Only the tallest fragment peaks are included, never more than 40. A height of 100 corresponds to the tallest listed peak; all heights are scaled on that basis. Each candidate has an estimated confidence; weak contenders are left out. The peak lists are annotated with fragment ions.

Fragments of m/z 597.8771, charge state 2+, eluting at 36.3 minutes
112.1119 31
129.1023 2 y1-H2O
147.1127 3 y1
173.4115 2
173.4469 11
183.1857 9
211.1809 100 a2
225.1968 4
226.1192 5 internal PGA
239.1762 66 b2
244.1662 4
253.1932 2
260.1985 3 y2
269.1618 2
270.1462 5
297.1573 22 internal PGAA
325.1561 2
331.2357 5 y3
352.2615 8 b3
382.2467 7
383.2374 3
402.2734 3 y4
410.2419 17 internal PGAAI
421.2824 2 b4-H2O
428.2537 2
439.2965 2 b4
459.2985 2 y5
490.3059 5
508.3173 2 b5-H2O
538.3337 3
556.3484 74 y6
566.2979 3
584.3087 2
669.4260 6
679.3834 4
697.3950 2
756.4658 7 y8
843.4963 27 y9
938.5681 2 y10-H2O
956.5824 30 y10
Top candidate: [+26.0157]-VLLSSIPGAAIK (prob. 0.85)
Precursor error: +1.1 ppm | From protein: DNA-directed RNA polymerase subunit alpha (rpoA, Q8RE44) | Location: 45-56 | Taxon: Fusobacterium nucleatum | Order taken from the database: V1-L2, S5-I6

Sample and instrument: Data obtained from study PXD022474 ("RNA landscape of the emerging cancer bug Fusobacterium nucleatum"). The sample comes from Fusobacterium nucleatum subsp. nucleatum ATCC 23726. Sample details: strain: ATCC 23726. Proteins were subjected to digestion with trypsin. Spectra from Orbitrap Fusion, fragmentation method HCD.